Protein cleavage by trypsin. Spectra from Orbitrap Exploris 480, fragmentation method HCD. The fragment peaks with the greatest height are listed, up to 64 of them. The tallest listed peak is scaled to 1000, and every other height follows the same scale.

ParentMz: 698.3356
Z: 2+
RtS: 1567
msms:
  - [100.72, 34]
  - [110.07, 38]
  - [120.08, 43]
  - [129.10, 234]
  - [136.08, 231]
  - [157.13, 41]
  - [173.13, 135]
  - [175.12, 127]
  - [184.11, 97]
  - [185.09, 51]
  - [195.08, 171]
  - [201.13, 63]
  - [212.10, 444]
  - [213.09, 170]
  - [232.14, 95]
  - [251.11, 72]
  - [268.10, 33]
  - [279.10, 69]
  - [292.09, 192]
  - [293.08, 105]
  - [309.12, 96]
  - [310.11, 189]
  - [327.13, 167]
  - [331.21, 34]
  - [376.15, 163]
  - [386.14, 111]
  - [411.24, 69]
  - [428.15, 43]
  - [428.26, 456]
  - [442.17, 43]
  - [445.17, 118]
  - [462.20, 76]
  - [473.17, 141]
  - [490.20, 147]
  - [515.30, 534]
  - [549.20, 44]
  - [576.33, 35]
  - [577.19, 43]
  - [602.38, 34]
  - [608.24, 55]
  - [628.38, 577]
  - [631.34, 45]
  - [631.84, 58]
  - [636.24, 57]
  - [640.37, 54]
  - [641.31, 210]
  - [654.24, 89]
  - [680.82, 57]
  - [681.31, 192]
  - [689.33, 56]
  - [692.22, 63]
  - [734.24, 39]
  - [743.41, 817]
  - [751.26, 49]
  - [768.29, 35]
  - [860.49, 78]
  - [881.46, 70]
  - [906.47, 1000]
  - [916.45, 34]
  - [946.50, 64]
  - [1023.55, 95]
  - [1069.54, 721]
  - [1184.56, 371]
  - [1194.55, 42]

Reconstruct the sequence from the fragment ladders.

From precursor m/z 698.3356 and charge 2+, the neutral mass comes to 1394.657 Da.

Beginning at water plus a proton (19.018), read the y ions from the C-terminus:
y1 175.12: +156.10 = R
y2 232.14: +57.02 = G
y3 331.21: +99.07 = V
y4 428.26: +97.05 = P
y5 515.30: +87.04 = S
y6 628.38: +113.08 = L/I
y7 743.41: +115.03 = D
y8 906.47: +163.06 = Y
y9 1069.54: +163.07 = Y
y10 1184.56: +115.02 = D
Delta mass, final y ion to intact peptide (MH+): 211.10 = perhaps N + P (order unknown)

With a proton (1.007) as the starting point, the b ladder from the N-terminus reads:
b2 212.10: +211.09 = perhaps N + P (order unknown)
b3 327.13: +115.03 = D
b4 490.20: +163.07 = Y
b6 768.29: +278.09 = perhaps D + Y, or F + M, or M + M(+15.99) (order unknown)

Putting the steps together: <gap 211.09>DYYDLSPVGR. This is not a full sequence. L stands for leucine or isoleucine, which have the same mass.

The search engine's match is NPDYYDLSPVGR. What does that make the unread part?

- NP: calculated 211.096, observed 211.09
Whole peptide: calculated 1394.647 Da, measured 1394.657.

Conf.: 99%
Fragment ions: Imm-Y = 136.08, LS-CO internal = 173.13, y1 = 175.12, a2 = 184.11, SP internal = 185.09, b2-NH3 = 195.08, LS internal = 201.13, b2 = 212.10, PD internal = 213.09, y2 = 232.14, DY-CO internal = 251.11, DY internal = 279.10, b3-H2O = 309.12, b3-NH3 = 310.11, b3 = 327.13, y3 = 331.21, PDY internal = 376.15, y4-NH3 = 411.24, y4 = 428.26, DYY internal = 442.17, a4 = 462.20, b4-NH3 = 473.17, b4 = 490.20, y5 = 515.30, y6 = 628.38, b5-NH3 = 636.24, y11²⁺ = 641.31, PDYYD internal = 654.24, p-H2O²⁺ = 689.33, y7 = 743.41, b6-NH3 = 751.26, b6 = 768.29, y8 = 906.47, y9 = 1069.54, y10 = 1184.56